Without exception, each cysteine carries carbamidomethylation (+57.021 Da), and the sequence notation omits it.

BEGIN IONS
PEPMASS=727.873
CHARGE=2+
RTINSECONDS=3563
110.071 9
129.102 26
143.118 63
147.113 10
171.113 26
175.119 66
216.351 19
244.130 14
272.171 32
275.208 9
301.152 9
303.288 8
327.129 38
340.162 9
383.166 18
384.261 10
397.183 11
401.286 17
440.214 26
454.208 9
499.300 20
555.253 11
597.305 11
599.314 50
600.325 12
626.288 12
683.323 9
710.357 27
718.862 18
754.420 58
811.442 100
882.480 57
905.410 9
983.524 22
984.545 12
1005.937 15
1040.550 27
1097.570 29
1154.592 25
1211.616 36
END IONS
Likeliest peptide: SGVGGGGTAGPGTGGLPR
Confidence in the match: confident
Elemental formula: C59H99N21O22 | Intensity explained: 67% | Bonds covered: 11 of 17 | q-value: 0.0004 | Protein match: Mitochondrial import receptor subunit TOM70 (TOMM70, O94826) | Taxon: Homo sapiens | Neutral mass: 1453.731 Da | Cleavage: one end was not made by the enzyme | Stretches of unproven order: S1-V3, P11-T13, G14-L16
Annotation:
143.118	GL-CO internal
171.113	GL internal
175.119	y1
244.130	b3
272.171	y2
301.152	b4
340.162	b5-H2O
397.183	b6-H2O
454.208	b7-H2O
499.300	y5
555.253	b8-H2O
597.305	y15-H2O^2
626.288	b9-H2O
718.862	parent-H2O^2
754.420	y8
811.442	y9
882.480	y10
983.524	y11
1040.550	y12
1097.570	y13
1154.592	y14
1211.616	y15

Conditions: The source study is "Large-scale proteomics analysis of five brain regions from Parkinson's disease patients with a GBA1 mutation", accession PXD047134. Sample source (organism): Homo sapiens. Digestion protease: trypsin. Recorded with HCD fragmentation (instrument: Q Exactive HF).